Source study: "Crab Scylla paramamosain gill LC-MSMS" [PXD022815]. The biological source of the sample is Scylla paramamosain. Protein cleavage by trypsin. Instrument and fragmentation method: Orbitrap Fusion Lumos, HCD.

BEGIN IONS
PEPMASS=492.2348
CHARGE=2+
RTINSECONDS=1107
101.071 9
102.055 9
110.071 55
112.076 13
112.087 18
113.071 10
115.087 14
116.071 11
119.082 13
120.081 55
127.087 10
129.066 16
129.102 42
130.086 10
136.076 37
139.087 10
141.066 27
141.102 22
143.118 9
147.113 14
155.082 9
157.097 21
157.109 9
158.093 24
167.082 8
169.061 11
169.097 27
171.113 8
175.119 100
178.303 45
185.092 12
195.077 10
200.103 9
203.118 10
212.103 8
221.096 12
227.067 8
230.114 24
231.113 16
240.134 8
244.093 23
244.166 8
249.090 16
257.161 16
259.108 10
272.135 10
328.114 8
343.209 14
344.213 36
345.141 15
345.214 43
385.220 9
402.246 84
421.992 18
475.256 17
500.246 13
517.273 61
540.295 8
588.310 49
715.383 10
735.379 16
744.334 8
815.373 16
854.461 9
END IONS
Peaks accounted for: no assignments
Best hit: no peptide assigned